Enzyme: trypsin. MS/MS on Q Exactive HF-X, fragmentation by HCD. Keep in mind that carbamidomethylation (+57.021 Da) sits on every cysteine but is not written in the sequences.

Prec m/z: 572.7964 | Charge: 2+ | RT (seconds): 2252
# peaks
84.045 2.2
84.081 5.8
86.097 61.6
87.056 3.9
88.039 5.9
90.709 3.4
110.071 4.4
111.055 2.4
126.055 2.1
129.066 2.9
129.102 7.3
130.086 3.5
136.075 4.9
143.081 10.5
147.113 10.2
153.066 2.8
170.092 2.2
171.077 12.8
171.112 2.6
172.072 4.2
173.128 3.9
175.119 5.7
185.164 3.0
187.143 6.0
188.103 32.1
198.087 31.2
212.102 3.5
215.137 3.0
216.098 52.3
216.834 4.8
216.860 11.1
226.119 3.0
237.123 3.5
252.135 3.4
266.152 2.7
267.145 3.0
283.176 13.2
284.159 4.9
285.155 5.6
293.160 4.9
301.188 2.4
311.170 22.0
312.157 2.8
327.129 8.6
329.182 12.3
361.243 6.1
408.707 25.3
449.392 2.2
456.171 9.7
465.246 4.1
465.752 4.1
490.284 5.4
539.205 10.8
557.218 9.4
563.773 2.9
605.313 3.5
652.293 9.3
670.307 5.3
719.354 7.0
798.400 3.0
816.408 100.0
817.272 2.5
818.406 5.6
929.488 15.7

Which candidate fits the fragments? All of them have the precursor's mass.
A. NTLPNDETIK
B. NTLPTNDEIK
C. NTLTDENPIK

(A)

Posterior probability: 0.99
Peaks accounted for:
| m/z | ion |
|---|---|
| 84.045 | Imm-E-18 |
| 84.081 | Imm-K-17 |
| 86.097 | Imm-L/I |
| 87.056 | a1 |
| 88.039 | Imm-D |
| 129.102 | y1-18 |
| 130.086 | y1-17 |
| 147.113 | y1 |
| 187.143 | int TL-28 |
| 188.103 | a2 |
| 198.087 | b2-18 |
| 212.102 | int PN |
| 215.137 | int TL |
| 216.098 | b2 |
| 301.188 | a3 |
| 311.170 | b3-18 |
| 312.157 | b3-17 |
| 327.129 | int PND |
| 329.182 | b3 |
| 361.243 | y3 |
| 408.707 | y7^2 |
| 456.171 | int PNDE |
| 465.246 | y8^2 |
| 465.752 | y8^2 iso1 |
| 490.284 | y4 |
| 557.218 | int PNDET |
| 605.313 | y5 |
| 670.307 | int PNDETI |
| 719.354 | y6 |
| 798.400 | y7-18 |
| 816.408 | y7 |
| 929.488 | y8 |